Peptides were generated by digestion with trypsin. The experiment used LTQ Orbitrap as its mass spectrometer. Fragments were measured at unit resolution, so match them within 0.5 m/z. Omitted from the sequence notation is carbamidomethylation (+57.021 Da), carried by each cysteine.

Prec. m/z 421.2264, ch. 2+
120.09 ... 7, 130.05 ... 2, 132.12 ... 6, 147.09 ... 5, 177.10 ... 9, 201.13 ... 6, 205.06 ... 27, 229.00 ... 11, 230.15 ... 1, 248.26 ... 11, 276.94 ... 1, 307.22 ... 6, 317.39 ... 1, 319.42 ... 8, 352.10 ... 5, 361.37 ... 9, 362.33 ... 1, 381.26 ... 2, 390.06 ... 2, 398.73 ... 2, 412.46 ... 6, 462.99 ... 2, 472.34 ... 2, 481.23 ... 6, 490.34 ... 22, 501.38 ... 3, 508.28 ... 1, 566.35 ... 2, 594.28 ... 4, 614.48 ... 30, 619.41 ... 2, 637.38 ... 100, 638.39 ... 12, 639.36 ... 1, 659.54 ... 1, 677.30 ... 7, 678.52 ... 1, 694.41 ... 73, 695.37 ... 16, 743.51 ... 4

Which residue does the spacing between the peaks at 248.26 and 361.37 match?
The gap is 113.11, which matches leucine or isoleucine (L/I), residue mass 113.08.

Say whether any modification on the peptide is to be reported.
Negative.

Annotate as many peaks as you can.
147.09 y(1)+, 177.10 a(2)+, 205.06 b(2)+, 248.26 y(2)+, 319.42 y(5)++, 352.10 b(3)+, 361.37 y(3)+, 362.33 y(3)+ 13C, 412.46 precursor-H2O++, 481.23 b(4)+, 490.34 y(4)+, 566.35 a(5)+, 594.28 b(5)+, 637.38 y(5)+, 638.39 y(5)+ 13C, 694.41 y(6)+, 695.37 b(6)+

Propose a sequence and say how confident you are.
FGFEITK
Est. probability: 99%
Other contenders: nothing close

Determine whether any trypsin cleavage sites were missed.
No site was missed.